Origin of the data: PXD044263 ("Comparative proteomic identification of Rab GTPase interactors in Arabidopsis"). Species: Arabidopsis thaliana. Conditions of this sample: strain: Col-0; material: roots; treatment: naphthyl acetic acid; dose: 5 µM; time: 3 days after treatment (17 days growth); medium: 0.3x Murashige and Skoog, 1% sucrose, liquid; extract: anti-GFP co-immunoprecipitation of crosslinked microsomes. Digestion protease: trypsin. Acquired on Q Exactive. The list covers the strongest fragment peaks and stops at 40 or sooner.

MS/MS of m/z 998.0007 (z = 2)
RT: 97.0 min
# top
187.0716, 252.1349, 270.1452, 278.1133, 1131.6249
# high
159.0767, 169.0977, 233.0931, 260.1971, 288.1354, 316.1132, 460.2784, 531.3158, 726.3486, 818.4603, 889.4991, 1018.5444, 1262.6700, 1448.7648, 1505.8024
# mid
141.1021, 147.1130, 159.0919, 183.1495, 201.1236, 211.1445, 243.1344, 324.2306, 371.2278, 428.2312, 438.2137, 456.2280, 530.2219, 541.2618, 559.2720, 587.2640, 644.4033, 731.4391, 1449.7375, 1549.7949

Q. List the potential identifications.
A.
* YNPATWMLEASSLAAELK	very high

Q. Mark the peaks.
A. 141.1021 internal PA-CO; 147.1130 y1; 159.0767 internal AS; 159.0919 immonium W; 169.0977 internal PA; 201.1236 internal SL; 243.1344 internal LE; 252.1349 internal PAT-H2O; 260.1971 y2; 270.1452 internal PAT; 278.1133 b2; 288.1354 internal TW; 371.2278 y3-H2O; 456.2280 internal PATW; 460.2784 y4; 530.2219 b5-NH3; 531.3158 y5; 587.2640 internal PATWM; 644.4033 y6; 731.4391 y7; 818.4603 y8; 889.4991 y9; 1018.5444 y10; 1131.6249 y11; 1262.6700 y12; 1448.7648 y13; 1549.7949 y14